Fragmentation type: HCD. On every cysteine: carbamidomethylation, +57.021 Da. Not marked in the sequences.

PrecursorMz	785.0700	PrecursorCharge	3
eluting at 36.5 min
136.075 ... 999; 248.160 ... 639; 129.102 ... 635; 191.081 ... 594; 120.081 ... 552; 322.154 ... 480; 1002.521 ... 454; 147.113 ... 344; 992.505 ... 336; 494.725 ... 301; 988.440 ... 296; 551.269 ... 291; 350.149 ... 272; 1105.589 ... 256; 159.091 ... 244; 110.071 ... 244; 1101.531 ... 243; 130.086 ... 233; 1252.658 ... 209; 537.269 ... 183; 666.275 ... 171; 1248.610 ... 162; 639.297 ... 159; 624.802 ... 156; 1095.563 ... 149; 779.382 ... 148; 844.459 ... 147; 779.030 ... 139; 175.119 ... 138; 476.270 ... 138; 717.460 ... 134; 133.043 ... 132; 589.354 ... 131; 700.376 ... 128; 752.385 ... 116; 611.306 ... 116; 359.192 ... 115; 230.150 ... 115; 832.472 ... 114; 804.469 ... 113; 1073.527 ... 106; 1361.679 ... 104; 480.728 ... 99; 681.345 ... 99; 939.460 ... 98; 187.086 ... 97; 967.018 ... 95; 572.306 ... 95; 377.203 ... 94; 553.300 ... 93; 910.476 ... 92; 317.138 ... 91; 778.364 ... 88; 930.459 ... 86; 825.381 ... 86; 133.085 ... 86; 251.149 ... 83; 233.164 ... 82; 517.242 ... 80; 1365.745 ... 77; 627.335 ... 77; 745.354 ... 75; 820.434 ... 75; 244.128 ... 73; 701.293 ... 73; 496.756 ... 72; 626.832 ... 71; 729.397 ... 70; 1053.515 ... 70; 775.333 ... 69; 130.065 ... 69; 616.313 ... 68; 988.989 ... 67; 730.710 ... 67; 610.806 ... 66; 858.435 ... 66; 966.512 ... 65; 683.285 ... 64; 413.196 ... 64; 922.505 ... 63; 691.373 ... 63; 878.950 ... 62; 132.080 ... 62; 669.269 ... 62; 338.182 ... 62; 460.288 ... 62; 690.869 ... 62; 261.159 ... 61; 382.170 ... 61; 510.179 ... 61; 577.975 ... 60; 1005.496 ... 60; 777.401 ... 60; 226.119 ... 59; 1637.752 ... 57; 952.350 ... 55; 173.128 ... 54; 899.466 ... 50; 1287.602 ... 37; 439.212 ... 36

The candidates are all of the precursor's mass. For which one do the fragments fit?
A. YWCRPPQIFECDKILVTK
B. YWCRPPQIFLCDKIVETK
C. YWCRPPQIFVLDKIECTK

(B)
Compare the matched b and y ions: 22 for A, 31 for B and 22 for C.

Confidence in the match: 0.99
Assigned peaks:
mz,ion
147.113,y1
248.160,y2
377.203,y3
476.270,y4
589.354,y5
832.472,y7
992.505,y8
496.756,y8²⁺
1105.589,y9
553.300,y9²⁺
1252.658,y10
626.832,y10²⁺
1365.745,y11
844.459,y14²⁺
922.505,y15²⁺
1002.521,y16²⁺
1095.563,y17²⁺
730.710,y17³⁺
350.149,b2
510.179,b3
666.275,b4
382.170,b5²⁺
988.440,b7
494.725,b7²⁺
1101.531,b8
551.269,b8²⁺
624.802,b9²⁺
1361.679,b10
681.345,b10²⁺
939.460,b14²⁺
988.989,b15²⁺
1053.515,b16²⁺
129.102,y1-H2O
130.086,y1-NH3
230.150,y2-H2O
359.192,y3-H2O
930.459,b14-H2O²⁺
322.154,a2
1073.527,a8
779.382,precursor-NH3³⁺
226.119,PQ internal
233.164,IF-CO internal
244.128,DK internal
261.159,IF internal
317.138,CR internal
517.242,LCDK internal
120.081,imm(F)
133.043,imm(C(cam))
136.075,imm(Y)
159.091,imm(W)
627.335,y10²⁺ 13C